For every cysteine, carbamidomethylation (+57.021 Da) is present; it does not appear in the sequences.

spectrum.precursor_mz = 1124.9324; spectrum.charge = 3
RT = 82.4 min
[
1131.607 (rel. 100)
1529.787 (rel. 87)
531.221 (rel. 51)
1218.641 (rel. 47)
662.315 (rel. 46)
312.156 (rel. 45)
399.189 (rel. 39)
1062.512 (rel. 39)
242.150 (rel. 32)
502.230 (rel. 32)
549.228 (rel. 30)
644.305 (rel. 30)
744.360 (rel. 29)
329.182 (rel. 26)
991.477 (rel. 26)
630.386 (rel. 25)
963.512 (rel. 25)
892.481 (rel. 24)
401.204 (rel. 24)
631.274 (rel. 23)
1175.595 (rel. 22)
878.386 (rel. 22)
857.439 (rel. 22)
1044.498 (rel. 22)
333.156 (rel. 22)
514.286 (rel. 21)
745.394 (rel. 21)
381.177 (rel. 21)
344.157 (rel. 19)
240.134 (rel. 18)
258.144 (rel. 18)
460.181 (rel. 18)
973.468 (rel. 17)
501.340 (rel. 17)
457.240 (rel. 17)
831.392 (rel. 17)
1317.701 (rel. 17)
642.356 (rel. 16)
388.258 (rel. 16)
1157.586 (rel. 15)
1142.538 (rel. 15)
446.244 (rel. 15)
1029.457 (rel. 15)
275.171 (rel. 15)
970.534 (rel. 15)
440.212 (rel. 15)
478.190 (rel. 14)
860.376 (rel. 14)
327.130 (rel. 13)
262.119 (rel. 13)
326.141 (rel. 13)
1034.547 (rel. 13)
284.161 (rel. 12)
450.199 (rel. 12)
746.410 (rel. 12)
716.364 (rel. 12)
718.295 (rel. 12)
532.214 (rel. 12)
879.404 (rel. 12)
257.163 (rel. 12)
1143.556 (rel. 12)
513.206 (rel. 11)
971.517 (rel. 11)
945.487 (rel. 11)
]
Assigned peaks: y2 +QK = 275.171, y3 +I = 388.258, y4 +I = 501.340, y5 +E = 630.386, y7 +FD = 892.481, y8 +A = 963.512, y9 +A = 1034.547, y10 +P = 1131.607, y11 +S = 1218.641, y12 +V = 1317.701, y14 +PD = 1529.787, b5 = 478.190, b6 +A = 549.228, b7 +I = 662.315, b9 +TD = 878.386, b10 +I = 991.477, b11 +A = 1062.512, b12 +L = 1175.595, y2-H2O = 257.163, y2-NH3 = 258.144, y8-H2O = 945.487, b5-H2O = 460.181, b6-H2O = 531.221, b7-H2O = 644.305, b9-H2O = 860.376, b10-H2O = 973.468, b11-H2O = 1044.498, b12-H2O = 1157.586, a5 = 450.199, PAA internal = 240.134, LQ internal = 242.150, GGF internal = 262.119, VSP internal = 284.161, PDV internal = 312.156, LQS internal = 329.182, GGFA internal = 333.156, QSQ internal = 344.157, PDVS internal = 399.189, AITD internal = 401.204, LQSQ internal = 457.240, PAAFD internal = 502.230, PAAFDE internal = 631.274
ID: TDGGFAITDIALQSQIVLPDVSPAAFDEIIQK
Confidence: highly likely
PTMs: none | Chemical formula: C152H242N36O50 | Calculated mass: 3371.7501 Da | Precursor error: +7.5 ppm | Cleavages seen: 18 of 31 | Protein's organism: Klebsiella pneumoniae | Observed mass: 3371.775 Da | Order taken from the database: T1-F5, T8-D9, Q13-L18, P19-D20, F26-D27, Q31-K32

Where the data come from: The analysed material came from Klebsiella pneumoniae. Conditions of this sample: extract: phosphopeptide enrichment. The protease here was trypsin. Instrument = TripleTOF 5600.